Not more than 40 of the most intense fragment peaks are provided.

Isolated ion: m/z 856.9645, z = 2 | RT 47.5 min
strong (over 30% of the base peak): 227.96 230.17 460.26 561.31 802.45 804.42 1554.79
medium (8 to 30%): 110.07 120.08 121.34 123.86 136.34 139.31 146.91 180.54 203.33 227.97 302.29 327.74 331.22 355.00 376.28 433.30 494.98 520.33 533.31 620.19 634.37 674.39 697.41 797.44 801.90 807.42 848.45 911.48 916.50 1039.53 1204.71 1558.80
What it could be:
1. (+229.16)-TETLQNYNSGK(+229.16) (99%)
Calculated mass: 1711.9147 Da | Intensity explained: 56% | Bonds covered: 10 of 10 | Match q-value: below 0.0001 | Source protein: Cuticular protein 11A (Cpr11A, Q9VYM5) | Measured neutral mass: 1711.914 Da | Order not fixed by the main ion series: none
Peak identities: {"tag ion": 230.17, "b1+": 331.22, "y1+": 376.28, "y2+": 433.30, "b2+": 460.26, "y3+": 520.33, "a3+": 533.31, "b3+": 561.31, "y4+": 634.37, "b4+": 674.39, "y5+": 797.44, "b5+": 802.45, "precursor-NH3++": 848.45, "y6+": 911.48, "b6+": 916.50, "y7+": 1039.53}

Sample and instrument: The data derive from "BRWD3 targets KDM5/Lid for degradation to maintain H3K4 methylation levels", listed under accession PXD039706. The biological material was derived from Drosophila melanogaster. Sample conditions: material: embryos; time: 18-24 h after egg laying; extract: anti-HA immunoprecipitation; mixed conditions: BRWD3-HA IP and Oregon-R control IP, 3 replicates each. Proteolytic enzyme: trypsin. These are HCD spectra acquired on Orbitrap Fusion.